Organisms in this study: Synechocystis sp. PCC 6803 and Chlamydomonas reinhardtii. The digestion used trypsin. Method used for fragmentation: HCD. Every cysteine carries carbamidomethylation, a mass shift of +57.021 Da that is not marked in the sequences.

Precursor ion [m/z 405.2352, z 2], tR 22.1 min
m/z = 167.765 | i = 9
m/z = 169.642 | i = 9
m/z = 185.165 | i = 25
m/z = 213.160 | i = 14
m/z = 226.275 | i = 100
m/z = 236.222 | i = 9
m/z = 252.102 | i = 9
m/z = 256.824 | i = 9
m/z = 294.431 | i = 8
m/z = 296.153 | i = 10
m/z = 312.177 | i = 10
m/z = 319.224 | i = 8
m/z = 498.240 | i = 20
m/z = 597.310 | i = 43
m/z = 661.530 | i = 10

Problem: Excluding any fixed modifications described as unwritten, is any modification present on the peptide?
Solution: No, there is none to report.

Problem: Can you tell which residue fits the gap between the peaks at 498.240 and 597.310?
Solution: For a gap of 99.070, the match is valine (V), with residue mass 99.068.

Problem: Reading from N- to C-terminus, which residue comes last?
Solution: R, arginine.

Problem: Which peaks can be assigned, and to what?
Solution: 312.18 = y_2, 498.24 = y_4, 597.31 = y_5, 213.16 = b_2, 185.17 = a_2

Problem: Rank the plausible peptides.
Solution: VLVGEHR - probable, 95%

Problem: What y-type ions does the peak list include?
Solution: y2, y4 and y5.

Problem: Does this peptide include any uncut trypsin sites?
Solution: No missed sites.

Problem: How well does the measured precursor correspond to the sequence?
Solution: Using the theoretical m/z of 405.2350, one obtains an error of +0.4 ppm.

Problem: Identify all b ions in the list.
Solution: b2.